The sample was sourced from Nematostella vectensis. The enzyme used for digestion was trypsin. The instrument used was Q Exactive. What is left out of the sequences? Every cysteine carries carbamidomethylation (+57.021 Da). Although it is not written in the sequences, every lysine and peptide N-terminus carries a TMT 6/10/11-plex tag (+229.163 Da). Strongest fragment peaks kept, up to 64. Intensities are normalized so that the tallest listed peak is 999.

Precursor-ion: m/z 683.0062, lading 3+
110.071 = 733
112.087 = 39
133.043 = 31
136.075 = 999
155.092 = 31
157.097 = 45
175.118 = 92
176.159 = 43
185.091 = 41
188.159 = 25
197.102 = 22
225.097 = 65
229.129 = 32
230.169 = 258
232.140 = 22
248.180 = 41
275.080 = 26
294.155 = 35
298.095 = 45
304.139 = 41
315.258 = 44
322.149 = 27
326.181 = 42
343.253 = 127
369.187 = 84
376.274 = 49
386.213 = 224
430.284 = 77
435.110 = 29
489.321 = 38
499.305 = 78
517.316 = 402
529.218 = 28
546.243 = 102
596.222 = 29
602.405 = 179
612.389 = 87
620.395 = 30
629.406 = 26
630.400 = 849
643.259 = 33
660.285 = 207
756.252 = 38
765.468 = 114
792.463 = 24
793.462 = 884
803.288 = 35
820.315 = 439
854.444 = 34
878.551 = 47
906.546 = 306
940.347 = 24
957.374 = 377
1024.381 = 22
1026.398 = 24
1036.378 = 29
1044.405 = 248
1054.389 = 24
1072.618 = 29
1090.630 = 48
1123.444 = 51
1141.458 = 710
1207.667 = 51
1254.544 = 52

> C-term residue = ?
R (arginine).

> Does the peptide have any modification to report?
No, there is none to report.

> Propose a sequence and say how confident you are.
LSSIYLPSHCNCPGGR
Est. probability: 99%

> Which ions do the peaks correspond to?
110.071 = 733 immonium H
112.087 = 39 immonium R-NH3
133.043 = 31 immonium C(cam)
136.075 = 999 immonium Y
155.092 = 31 unknown
157.097 = 45 int(PS-CO)
175.118 = 92 y1
176.159 = 43 unknown
185.091 = 41 int(PS)
188.159 = 25 unknown
197.102 = 22 int(SH-CO)
225.097 = 65 int(SH)
229.129 = 32 unknown
230.169 = 258 whole tag
232.140 = 22 y2
248.180 = 41 unknown
275.080 = 26 int(CN)
294.155 = 35 unknown
298.095 = 45 int(HC)
304.139 = 41 int(PSH-H2O)
315.258 = 44 a1
322.149 = 27 int(PSH)
326.181 = 42 unknown
343.253 = 127 b1
369.187 = 84 y4-NH3
376.274 = 49 unknown
386.213 = 224 y4
430.284 = 77 b2
435.110 = 29 int(CNC)
489.321 = 38 a3
499.305 = 78 b3-H2O
517.316 = 402 b3
529.218 = 28 y5-NH3
546.243 = 102 y5
596.222 = 29 int(PSHCN)
602.405 = 179 a4
612.389 = 87 b4-H2O
620.395 = 30 unknown
629.406 = 26 unknown
630.400 = 849 b4
643.259 = 33 y6-NH3
660.285 = 207 y6
756.252 = 38 int(PSHCNC)
765.468 = 114 a5
792.463 = 24 unknown
793.462 = 884 b5
803.288 = 35 y7-NH3
820.315 = 439 y7
854.444 = 34 unknown
878.551 = 47 a6
906.546 = 306 b6
940.347 = 24 y8-NH3
957.374 = 377 y8
1024.381 = 22 unknown
1026.398 = 24 y9-H2O
1036.378 = 29 unknown
1044.405 = 248 y9
1054.389 = 24 unknown
1072.618 = 29 b8-H2O
1090.630 = 48 b8
1123.444 = 51 y10-H2O
1141.458 = 710 y10
1207.667 = 51 unknown
1254.544 = 52 y11

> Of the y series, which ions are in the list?
y1, y2, y4, y5, y6, y7, y8, y9, y10 and y11.

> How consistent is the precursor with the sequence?
The calculated m/z comes out at 683.0065, for an error of -0.5 ppm.

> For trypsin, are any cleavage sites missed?
Zero.